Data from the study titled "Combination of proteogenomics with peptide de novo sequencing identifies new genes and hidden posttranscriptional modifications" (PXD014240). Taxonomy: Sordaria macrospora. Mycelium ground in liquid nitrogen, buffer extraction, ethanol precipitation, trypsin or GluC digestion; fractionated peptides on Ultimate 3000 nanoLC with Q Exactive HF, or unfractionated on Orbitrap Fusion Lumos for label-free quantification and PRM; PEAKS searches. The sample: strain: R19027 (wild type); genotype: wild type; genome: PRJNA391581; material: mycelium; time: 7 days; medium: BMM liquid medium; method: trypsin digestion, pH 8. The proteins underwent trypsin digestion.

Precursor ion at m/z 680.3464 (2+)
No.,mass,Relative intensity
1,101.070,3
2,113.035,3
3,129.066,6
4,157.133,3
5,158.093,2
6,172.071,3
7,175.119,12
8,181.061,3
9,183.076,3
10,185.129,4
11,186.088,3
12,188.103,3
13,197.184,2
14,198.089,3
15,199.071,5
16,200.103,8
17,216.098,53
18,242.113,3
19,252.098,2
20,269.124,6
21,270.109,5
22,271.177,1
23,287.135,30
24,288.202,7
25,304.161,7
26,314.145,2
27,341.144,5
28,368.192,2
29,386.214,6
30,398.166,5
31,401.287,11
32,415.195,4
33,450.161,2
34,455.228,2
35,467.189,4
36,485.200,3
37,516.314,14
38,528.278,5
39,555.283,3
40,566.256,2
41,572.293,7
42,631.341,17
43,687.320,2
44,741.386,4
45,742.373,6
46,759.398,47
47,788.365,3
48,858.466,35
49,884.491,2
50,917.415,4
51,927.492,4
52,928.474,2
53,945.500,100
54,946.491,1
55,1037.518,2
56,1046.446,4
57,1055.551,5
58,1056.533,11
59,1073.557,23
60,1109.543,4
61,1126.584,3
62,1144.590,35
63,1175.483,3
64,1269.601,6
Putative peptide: TNAQSVQDDIIR, probability 99%
Modifications: none
Elemental formula: C55H94N18O22
Monoisotopic mass: 1358.6790 Da
Precursor mass error: -0.6 ppm
Species: Sordaria macrospora
Order taken from the database: T1-N2
Peak annotations: 175.119 [y1] | 288.202 [y2] | 401.287 [y3] | 516.314 [y4] | 631.341 [y5] | 759.398 [y6] | 858.466 [y7] | 945.500 [y8] | 1073.557 [y9] | 1144.590 [y10] | 216.098 [b2] | 287.135 [b3] | 415.195 [b4] | 158.093 [y1-17] | 271.177 [y2-17] | 741.386 [y6-18] | 742.373 [y6-17] | 927.492 [y8-18] | 928.474 [y8-17] | 1055.551 [y9-18] | 1056.533 [y9-17] | 528.278 [y9-18(2+)] | 1126.584 [y10-18] | 198.089 [b2-18] | 199.071 [b2-17] | 269.124 [b3-18] | 270.109 [b3-17] | 398.166 [b4-17] | 485.200 [b5-17] | 188.103 [a2] | 186.088 [internal-NA] | 200.103 [internal-AQ] | 314.145 [internal-NAQ] | 101.070 [imm. Q]
Further peaks fit a co-eluting peptide: LAEEETDWPNR (2+), giving 185.129 [b2] | 386.214 [y3] | 572.293 [y4] | 687.320 [y5] | 788.365 [y6] | 917.415 [y7]